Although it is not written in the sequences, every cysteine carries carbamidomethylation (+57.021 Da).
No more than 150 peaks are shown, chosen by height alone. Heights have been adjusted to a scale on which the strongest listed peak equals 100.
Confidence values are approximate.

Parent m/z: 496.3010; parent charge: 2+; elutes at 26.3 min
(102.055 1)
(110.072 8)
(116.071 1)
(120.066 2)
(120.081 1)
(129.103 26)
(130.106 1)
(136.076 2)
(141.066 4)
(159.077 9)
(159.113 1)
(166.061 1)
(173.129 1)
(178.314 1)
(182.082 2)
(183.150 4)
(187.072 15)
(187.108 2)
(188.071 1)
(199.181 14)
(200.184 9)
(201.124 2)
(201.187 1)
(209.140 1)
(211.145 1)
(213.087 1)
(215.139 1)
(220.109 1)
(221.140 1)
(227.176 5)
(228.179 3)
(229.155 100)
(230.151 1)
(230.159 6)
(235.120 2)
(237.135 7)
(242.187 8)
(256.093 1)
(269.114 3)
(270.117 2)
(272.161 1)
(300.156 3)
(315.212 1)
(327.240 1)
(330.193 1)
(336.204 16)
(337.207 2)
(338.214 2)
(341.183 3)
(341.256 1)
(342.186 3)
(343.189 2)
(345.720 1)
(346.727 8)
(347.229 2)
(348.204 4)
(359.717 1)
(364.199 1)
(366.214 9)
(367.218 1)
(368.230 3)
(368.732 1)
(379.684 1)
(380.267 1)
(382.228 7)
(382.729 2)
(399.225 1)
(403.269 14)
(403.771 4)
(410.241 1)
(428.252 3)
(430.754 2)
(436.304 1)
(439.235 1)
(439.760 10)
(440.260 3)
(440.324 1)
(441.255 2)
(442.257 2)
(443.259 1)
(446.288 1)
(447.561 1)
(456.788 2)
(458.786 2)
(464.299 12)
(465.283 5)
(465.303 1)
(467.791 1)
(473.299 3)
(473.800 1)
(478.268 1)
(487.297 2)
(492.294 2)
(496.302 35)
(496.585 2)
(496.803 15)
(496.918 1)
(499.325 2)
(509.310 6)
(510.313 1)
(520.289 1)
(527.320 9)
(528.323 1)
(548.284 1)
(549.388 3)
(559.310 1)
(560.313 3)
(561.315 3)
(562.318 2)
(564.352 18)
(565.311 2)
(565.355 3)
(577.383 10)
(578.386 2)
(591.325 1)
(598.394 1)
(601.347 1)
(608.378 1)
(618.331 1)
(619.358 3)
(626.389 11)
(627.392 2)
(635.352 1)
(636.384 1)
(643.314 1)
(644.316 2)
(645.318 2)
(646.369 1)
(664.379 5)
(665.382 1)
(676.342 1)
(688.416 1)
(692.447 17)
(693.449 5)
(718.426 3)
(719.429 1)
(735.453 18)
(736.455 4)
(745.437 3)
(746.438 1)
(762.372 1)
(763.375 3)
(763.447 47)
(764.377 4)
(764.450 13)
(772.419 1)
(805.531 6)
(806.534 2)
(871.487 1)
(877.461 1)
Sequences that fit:
#1 GELKVVHPL | 99%
PTMs: none | Chemical formula: C46H78N12O12 | Cleavages seen: 8 of 8 | Source protein: Pro-epidermal growth factor (EGF, P01133) | Protein's organism: Homo sapiens | Residues the ladder does not order: none
Annotated peaks: 102.055 imm. E | 110.072 imm. H | 159.077 a2+ | 187.072 b2+ | 209.140 int. VH-CO | 211.145 y2-H2O+ | 229.155 y2+ | 230.159 y2+ isotope | 235.120 int. HP | 237.135 int. VH | 242.187 int. LK | 272.161 a3+ | 300.156 b3+ | 327.240 int. KVV | 336.204 int. VVH | 337.207 int. VVH isotope | 338.214 y6-NH3++ | 341.256 int. LKV | 346.727 y6++ | 347.229 y6++ isotope | 348.204 y3-H2O+ | 366.214 y3+ | 367.218 y3+ isotope | 382.228 b7++ | 382.729 b7++ isotope | 403.269 y7++ | 403.771 y7++ isotope | 410.241 b4-H2O+ | 428.252 b4+ | 430.754 b8++ | 440.324 int. LKVV | 458.786 y8-H2O++ | 464.299 int. KVVH | 465.283 y4+ | 465.303 int. KVVH isotope | 467.791 y8++ | 487.297 precursor-H2O++ | 496.302 precursor++ | 496.803 precursor++ isotope | 499.325 a5+ | 509.310 b5-H2O+ | 510.313 b5-H2O+ isotope | 527.320 b5+ | 528.323 b5+ isotope | 564.352 y5+ | 565.355 y5+ isotope | 598.394 a6+ | 608.378 b6-H2O+ | 626.389 b6+ | 627.392 b6+ isotope | 692.447 y6+ | 693.449 y6+ isotope | 735.453 a7+ | 736.455 a7+ isotope | 745.437 b7-H2O+ | 746.438 b7-H2O+ isotope | 763.447 b7+ | 764.450 b7+ isotope | 805.531 y7+ | 806.534 y7+ isotope

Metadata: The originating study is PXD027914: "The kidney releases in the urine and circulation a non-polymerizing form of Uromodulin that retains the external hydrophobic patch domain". Sample organism: Homo sapiens. Experimental condition: method: Orbitrap Fusion Lumos, chymotrypsin digest, EThcD. Digestion: chymotrypsin. Frag. method: HCD.